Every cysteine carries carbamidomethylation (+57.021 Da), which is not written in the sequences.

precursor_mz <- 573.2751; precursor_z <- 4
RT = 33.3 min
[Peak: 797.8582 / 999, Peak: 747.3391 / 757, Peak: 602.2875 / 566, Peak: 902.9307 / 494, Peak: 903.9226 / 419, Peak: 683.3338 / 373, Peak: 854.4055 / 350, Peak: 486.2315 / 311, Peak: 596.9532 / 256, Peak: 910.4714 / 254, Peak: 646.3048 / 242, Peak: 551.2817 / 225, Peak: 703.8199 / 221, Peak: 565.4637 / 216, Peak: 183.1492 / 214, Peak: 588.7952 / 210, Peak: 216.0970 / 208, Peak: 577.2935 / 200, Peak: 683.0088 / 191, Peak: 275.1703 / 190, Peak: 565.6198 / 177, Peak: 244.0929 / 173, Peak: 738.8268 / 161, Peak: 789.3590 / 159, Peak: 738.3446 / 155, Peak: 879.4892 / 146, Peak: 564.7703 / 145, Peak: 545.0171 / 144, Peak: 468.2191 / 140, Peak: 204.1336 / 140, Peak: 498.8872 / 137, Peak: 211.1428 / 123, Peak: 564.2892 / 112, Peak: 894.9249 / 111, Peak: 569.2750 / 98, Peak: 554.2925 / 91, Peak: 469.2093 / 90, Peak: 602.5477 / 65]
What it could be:
#1 NEK[+114.0429]PLTSDDHCSLKFEAGK (confident, 99%)
PTMs: a diglycine remnant of ubiquitin on K3
Precursor mass error: +0.8 ppm
Share of listed intensity explained: 68%
Protein: Myomesin-1 (Myom1, Q62234)
Position in protein: 1591-1609
Protein's organism: Mus musculus
Neutral mass: 2289.071 Da
Stretches of unproven order: N1-E2, H10-C11, S12-K14, F15-E16, G18-K19
Peaks accounted for:
| m/z | ion |
|---|---|
| 183.1492 | PL-28 internal |
| 204.1336 | y2 |
| 211.1428 | PL internal |
| 216.0970 | a2 |
| 244.0929 | b2 |
| 275.1703 | y3 |
| 468.2191 | b3-18 |
| 469.2093 | b3-17 |
| 486.2315 | b3 |
| 551.2817 | y5 |
| 588.7952 | y10^2+ |
| 602.2875 | y16^3+ |
| 646.3048 | y11^2+ |
| 683.0088 | y17^3+ |
| 703.8199 | y12^2+ |
| 738.8268 | y13-17^2+ |
| 747.3391 | y13^2+ |
| 789.3590 | y14-17^2+ |
| 797.8582 | y14^2+ |
| 854.4055 | y15^2+ |
| 879.4892 | y8 |
| 902.9307 | y16^2+ |

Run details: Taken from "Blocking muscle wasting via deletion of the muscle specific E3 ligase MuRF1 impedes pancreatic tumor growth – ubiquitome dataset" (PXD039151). The biological source of the sample is Mus musculus. The sample: material: tibialis anterior muscle (pooled); extract: diGly (K-ε-GG) ubiquitin remnant peptide enrichment. The protease here was trypsin. Instrument and fragmentation method: Orbitrap Fusion Lumos, HCD.